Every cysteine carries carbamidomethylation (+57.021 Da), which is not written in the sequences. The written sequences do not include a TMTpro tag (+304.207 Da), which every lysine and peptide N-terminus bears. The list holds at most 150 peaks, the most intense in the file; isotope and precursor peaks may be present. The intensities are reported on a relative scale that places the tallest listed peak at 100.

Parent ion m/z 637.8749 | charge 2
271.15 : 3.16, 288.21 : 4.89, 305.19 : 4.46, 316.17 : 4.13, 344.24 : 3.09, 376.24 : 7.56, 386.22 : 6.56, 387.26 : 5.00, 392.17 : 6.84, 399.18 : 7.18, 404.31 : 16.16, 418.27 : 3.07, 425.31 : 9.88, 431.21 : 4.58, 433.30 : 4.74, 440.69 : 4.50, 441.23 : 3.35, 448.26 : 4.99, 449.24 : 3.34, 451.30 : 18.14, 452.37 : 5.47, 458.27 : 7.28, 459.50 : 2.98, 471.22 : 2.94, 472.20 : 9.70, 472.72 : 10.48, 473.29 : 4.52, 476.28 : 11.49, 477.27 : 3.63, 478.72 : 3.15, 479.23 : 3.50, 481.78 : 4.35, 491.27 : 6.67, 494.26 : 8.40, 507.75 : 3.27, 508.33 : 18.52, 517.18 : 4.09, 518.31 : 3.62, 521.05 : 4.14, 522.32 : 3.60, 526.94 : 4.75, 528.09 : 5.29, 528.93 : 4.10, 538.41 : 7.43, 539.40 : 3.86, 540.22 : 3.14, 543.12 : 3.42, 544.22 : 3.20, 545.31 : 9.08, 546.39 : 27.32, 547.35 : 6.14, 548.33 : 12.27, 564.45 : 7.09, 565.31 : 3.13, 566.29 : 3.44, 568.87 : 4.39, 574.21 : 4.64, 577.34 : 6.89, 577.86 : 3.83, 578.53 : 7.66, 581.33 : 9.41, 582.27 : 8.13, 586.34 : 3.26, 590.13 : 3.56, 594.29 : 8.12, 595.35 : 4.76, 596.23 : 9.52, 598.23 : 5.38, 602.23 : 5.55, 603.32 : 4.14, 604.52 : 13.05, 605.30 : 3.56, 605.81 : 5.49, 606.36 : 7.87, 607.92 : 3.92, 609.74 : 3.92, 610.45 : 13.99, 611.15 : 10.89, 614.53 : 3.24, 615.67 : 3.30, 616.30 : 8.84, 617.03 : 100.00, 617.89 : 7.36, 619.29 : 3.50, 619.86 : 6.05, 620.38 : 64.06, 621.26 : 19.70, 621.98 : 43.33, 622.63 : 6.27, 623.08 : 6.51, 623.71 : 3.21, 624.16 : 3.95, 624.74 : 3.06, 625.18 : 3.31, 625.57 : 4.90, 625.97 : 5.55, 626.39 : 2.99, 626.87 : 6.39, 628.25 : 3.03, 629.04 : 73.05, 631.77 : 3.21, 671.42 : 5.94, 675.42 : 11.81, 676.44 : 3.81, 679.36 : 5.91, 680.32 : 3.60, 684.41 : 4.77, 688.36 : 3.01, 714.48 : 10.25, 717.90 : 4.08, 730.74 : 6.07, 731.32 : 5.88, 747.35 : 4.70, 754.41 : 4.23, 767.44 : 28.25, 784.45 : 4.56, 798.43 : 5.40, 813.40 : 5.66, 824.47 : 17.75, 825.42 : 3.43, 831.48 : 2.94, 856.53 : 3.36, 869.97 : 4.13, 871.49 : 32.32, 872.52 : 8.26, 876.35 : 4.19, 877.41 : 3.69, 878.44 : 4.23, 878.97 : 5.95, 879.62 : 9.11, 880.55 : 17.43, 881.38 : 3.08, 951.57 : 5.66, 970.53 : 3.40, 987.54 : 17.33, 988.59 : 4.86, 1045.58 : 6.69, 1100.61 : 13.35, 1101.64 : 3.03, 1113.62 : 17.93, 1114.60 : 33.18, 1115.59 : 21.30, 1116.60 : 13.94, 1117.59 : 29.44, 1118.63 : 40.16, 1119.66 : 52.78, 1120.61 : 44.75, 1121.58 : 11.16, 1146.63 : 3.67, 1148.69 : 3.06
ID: VSLYGYLR
Match confidence: very strong
PTMs: only the fixed ones
Elemental formula: C54[13C]7H96N12[15N]2O15
Error: -0.2 ppm
Share of listed intensity explained: 20%
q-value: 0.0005
Protein: Ribosome biogenesis protein BMS1 homolog (BMS1, Q14692)
Protein positions: 280-287
Peak labels:
- y(2)-NH3, 271.15
- y(2), 288.21
- b(1), 404.31
- y(3)-H2O, 433.30
- y(3), 451.30
- y(3) 13C, 452.37
- y(4), 508.33
- b(3), 604.52
- precursor-H2O++, 629.04
- y(5), 671.42
- b(4), 767.44
- y(6), 784.45
- b(5), 824.47
- b(5) 13C, 825.42
- y(7), 871.49
- y(7) 13C, 872.52
- b(6), 987.54
- b(6) 13C, 988.59
- b(7), 1100.61
- b(7) 13C, 1101.64

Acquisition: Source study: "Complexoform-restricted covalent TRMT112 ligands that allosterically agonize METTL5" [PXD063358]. Species of origin: Homo sapiens. The sample: strain: Ramos; material: cells; extract: streptavidin enrichment of probe-labelled proteins (protein-directed ABPP); method: TMT multiplex, MS3, Orbitrap; multiplexed conditions: DMSO or competitors FWG-1A, FWG-1B, FWG-2A, FWG-2B (50 µM, 3 h) followed by alkyne probes FWG-3A, FWG-3B, FWG-4A, FWG-4B (10 µM, 1 h); fraction: 01. Digestion protease: trypsin. MS2 fragmentation method: CID. MS2 resolution: low (0.5 m/z tolerance).